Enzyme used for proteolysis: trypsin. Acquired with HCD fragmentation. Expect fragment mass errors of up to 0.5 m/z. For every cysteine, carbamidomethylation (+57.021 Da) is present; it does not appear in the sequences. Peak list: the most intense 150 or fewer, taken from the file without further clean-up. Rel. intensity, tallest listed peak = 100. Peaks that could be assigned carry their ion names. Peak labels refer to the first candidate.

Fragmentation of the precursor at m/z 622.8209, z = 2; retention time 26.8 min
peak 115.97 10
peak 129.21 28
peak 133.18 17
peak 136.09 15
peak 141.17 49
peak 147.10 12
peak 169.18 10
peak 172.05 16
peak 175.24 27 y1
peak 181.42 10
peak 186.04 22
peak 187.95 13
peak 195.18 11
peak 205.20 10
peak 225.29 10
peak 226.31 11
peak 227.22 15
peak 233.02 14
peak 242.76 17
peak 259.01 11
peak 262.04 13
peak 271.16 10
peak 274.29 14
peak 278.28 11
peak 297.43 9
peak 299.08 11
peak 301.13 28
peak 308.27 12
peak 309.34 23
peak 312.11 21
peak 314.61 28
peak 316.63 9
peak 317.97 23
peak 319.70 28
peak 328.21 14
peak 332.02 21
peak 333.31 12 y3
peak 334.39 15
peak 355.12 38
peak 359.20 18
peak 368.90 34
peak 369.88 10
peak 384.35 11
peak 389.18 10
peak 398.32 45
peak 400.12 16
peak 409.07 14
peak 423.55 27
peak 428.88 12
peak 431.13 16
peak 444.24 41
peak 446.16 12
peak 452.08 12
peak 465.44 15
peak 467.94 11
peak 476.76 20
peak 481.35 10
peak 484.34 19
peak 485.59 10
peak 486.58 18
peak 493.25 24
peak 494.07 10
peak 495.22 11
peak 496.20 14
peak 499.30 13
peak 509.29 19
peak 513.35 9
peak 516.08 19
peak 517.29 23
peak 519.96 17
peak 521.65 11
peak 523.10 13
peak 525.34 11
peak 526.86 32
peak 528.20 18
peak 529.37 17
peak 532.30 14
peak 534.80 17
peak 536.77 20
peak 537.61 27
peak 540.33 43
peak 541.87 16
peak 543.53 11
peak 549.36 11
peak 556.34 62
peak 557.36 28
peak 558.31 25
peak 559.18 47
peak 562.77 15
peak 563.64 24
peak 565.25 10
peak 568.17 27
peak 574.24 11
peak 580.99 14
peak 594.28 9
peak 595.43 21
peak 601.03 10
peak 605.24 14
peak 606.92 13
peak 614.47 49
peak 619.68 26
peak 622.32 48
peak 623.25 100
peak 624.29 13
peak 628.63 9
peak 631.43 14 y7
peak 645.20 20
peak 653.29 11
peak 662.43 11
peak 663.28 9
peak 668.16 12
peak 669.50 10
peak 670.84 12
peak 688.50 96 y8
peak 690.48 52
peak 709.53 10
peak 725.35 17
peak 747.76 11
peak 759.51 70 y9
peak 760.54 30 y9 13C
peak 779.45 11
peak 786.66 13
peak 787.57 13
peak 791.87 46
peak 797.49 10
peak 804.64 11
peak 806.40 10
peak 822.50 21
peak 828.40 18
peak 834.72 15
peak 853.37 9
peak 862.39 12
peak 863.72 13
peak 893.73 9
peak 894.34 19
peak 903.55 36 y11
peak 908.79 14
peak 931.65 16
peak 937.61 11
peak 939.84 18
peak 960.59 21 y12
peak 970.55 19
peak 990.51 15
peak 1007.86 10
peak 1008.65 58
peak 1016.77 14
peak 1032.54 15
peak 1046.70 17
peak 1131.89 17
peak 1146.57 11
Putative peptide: IGGGGGSAGGGAIGTR (99%)
Mods: none | Molecular formula: C49H85N19O19 | Matched intensity: 10% | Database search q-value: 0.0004 | Protein: GTPase HflX (hflX, Q9RY13) | Position in protein: 278-293 | Species: Deinococcus radiodurans | Stretches of unproven order: I1-G4, G6-S7, G10-I13, G14-T15